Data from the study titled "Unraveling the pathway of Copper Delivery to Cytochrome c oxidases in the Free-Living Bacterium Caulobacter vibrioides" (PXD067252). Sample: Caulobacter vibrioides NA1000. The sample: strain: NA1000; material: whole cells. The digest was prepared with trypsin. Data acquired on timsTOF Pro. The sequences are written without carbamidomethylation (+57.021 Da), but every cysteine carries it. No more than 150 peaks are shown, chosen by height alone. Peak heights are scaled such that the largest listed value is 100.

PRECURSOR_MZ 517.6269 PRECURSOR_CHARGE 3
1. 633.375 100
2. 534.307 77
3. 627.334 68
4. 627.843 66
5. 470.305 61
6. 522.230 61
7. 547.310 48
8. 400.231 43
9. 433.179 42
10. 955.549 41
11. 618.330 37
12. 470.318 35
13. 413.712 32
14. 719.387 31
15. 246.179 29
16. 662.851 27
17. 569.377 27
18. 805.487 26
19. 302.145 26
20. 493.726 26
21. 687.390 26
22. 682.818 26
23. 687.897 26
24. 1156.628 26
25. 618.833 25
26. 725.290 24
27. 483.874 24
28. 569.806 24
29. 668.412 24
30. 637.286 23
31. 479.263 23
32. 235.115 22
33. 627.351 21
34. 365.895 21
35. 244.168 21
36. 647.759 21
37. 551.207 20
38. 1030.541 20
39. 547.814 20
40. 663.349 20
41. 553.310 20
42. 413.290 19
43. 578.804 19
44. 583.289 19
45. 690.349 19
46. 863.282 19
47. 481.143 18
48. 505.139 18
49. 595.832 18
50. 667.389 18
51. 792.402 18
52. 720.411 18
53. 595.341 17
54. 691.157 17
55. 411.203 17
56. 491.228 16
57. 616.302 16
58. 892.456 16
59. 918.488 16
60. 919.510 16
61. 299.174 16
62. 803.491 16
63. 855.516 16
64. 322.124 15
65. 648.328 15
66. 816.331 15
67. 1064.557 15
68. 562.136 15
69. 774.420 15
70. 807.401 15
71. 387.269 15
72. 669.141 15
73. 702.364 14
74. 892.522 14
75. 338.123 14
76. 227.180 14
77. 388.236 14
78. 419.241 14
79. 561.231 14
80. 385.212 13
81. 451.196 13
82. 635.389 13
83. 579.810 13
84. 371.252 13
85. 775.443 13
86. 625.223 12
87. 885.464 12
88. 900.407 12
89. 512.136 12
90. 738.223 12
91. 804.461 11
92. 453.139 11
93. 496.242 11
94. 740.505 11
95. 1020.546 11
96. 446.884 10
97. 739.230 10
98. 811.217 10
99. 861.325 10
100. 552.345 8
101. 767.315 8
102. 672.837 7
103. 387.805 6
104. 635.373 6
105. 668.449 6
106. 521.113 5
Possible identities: {"ILAPHTDAVVM[Oxidation]LVR": "confident"}
Explained intensity: 34%
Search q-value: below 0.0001
Source protein: non-specific protein-tyrosine kinase (CCNA_00163, A0A0H3C4L4)
Position in protein: 669-682
Protein's organism: Caulobacter vibrioides
Neutral mass: 1549.859 Da
Stretches of unproven order: H5-T6, A8-V9, L12-R14
Labelled peaks:
633.375: b6
534.307: y4
627.334: y11^2+
470.305: y4-64
522.230: internal-PHTDA
955.549: y9-64
618.330: y11-18^2+
719.387: y13^2+
662.851: y12^2+
569.377: y5-64
687.390: y13-64^2+
687.897: y13-64^2+ isotope
1156.628: y10
618.833: y11-18^2+ isotope
569.806: y10-18^2+
663.349: y12^2+ isotope
578.804: y10^2+
918.488: b9
803.491: y7
387.269: y3
227.180: b2
419.241: internal-LAPH